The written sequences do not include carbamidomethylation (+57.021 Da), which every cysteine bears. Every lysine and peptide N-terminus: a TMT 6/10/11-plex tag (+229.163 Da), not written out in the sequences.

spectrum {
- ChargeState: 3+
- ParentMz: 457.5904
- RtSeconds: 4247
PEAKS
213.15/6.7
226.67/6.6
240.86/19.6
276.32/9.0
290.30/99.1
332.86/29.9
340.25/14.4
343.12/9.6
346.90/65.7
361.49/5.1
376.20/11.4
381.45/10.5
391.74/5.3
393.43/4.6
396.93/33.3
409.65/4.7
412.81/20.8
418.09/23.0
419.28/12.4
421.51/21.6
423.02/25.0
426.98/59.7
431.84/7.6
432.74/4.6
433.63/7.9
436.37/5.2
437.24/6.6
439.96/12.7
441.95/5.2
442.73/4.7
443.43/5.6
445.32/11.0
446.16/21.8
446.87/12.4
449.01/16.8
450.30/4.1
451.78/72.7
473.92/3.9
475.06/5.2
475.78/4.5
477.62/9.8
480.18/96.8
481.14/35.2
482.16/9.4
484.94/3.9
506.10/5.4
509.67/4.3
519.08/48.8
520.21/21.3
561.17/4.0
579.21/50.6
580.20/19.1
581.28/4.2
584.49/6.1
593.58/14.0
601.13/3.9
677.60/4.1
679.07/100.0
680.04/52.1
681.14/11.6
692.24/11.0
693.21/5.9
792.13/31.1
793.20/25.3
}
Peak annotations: 418.09 -> y3 +GWR | 519.08 -> y4 +T | 679.07 -> y5 +C | 340.25 -> y5++ | 792.13 -> y6 +L | 396.93 -> y6++ | 446.16 -> y7++ +V | 343.12 -> b1 +L | 480.18 -> b2 +H | 579.21 -> b3 +V | 290.30 -> b3++ | 692.24 -> b4 +L | 346.90 -> b4++ | 426.98 -> b5++ +C | 477.62 -> b6++ +T | 561.17 -> b3-H2O | 451.78 -> prec-H2O+++ | 481.14 -> b2 M+1 | 520.21 -> y4 M+1 | 580.20 -> b3 M+1 | 680.04 -> y5 M+1 | 693.21 -> b4 M+1
Potential peptides:
#1 LHVLCTGWR	99%
Modifications: only the fixed ones
Theoretical neutral mass: 1369.7492 Da
Backbone bonds with an ion: 6 of 8
Source protein: Elongator complex protein 1 (Elp1, Q7TT37)
Taxon: Mus musculus
Observed mass: 1369.749 Da
Order not shown by the fragments: G7-R9

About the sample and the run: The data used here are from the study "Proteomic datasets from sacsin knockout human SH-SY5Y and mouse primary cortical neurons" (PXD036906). Material from Mus musculus was analysed. Enzymatic digestion was performed using trypsin. These are CID spectra. MS2 resolution: low (0.5 m/z tolerance).